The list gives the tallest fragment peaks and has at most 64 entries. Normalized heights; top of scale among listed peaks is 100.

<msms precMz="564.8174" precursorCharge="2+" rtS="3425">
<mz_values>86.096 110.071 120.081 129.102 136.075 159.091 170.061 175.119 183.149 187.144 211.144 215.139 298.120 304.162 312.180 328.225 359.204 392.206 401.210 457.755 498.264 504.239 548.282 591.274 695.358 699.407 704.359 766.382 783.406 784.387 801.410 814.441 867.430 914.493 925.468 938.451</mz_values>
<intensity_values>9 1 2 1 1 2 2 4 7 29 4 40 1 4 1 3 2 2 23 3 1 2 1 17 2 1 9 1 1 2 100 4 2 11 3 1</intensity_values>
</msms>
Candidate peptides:
  TLIPLSAEER	0.99
Molecular formula: C49H85N13O17 | Calculated monoisotopic mass: 1127.6186 Da | Mass error: +1.4 ppm | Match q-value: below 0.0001 | Taxon: Toxoplasma gondii | Precursor neutral mass: 1127.620 Da
Fragment matches:
ion	m/z
y_1	175.119
y_2	304.162
y_4	504.239
y_5	591.274
y_6	704.359
y_7	801.410
y_7²⁺	401.210
y_8	914.493
y_8²⁺	457.755
b_2	215.139
b_3	328.225
y_7-H2O	783.406
y_7-NH3	784.387
y_7-H2O²⁺	392.206
a_2	187.144
IP-CO internal	183.149
IP internal	211.144
imm(L/I)	86.096

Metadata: The sample analysed here came from Toxoplasma gondii ME49. The sample: strain: ME49; extract: in-gel tryptic digest. Protease for the digest: trypsin. The instrument was Orbitrap Eclipse.